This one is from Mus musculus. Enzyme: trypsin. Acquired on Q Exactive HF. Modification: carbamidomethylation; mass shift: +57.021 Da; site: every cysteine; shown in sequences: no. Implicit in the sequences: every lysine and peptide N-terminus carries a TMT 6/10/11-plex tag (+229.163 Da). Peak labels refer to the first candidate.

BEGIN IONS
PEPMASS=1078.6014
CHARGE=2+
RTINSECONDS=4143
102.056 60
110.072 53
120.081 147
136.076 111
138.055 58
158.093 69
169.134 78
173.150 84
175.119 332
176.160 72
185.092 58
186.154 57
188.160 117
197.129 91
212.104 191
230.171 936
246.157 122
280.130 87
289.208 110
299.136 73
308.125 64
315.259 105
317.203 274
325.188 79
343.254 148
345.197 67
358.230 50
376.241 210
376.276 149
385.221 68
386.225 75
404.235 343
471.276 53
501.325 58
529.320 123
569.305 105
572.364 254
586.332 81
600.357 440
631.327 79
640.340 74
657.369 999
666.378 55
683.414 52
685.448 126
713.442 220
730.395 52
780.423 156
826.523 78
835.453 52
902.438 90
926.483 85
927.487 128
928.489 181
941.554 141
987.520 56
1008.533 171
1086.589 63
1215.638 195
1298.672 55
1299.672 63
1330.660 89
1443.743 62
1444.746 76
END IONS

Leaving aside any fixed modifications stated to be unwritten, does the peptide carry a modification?
No, there is none to report.

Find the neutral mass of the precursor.
Using (m/z − 1.00728) × 2, the mass is 2155.188 Da.

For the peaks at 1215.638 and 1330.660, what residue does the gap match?
The two peaks differ by 115.022; this matches aspartate (D), residue mass 115.027.

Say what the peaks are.
175.119: y1 +R | 586.332: y5 | 657.369: y6 +A | 1215.638: y12 | 1330.660: y13 +D | 1443.743: y14 +I | 317.203: b1 +S | 404.235: b2 +S | 600.357: b4 +PV | 713.442: b5 +I | 826.523: b6 +I | 941.554: b7 +D | 158.093: y1-NH3 | 385.221: y3-NH3 | 569.305: y5-NH3 | 640.340: y6-NH3 | 386.225: b2-H2O | 289.208: a1 | 376.241: a2 | 572.364: a4 | 685.448: a5 | 169.134: int(PV-CO) | 185.092: int(SP) | 197.129: int(PV) | 299.136: int(PSN) | 230.171: cleaved tag | 1444.746: y14 M+1

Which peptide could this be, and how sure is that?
{"SSPVIIDASTAIDAPSNLR": "very strong, 99%"}

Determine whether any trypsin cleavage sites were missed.
No.

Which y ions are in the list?
y1, y5, y6, y12, y13 and y14.

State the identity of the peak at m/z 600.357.
The peak at m/z 600.357 is the ion b4, which here means the first 4 residues (SSPV), charge 1+.

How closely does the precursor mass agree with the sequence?
Against the calculated m/z of 1078.5917, the error is +9.0 ppm.